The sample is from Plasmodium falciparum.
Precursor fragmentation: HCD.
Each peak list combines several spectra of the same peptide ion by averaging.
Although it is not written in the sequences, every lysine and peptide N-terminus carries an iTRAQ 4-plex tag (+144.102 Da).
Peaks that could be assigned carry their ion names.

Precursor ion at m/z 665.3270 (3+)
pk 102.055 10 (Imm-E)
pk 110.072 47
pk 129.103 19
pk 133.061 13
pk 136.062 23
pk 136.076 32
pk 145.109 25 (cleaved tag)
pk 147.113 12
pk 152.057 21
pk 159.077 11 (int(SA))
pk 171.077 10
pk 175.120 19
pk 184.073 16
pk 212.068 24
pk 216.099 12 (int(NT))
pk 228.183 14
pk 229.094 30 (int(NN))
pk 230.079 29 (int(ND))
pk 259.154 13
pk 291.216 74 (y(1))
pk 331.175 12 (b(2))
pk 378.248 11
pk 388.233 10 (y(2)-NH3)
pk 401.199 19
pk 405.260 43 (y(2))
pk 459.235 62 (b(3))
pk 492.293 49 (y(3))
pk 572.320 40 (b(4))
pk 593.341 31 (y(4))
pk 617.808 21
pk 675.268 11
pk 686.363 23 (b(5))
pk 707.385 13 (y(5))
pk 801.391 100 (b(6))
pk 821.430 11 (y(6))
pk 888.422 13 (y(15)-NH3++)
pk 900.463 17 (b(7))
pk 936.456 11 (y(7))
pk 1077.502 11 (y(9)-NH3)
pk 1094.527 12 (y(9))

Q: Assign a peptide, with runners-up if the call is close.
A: GEQLNDVSADNNTSNK - 99%

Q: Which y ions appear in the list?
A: y1, y2, y3, y4, y5, y6, y7 and y9.

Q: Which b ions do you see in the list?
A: b2, b3, b4, b5, b6 and b7.

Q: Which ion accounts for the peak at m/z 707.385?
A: The ion y(5) gives the peak at m/z 707.385; it corresponds to the last 5 residues (NTSNK), charge 1+.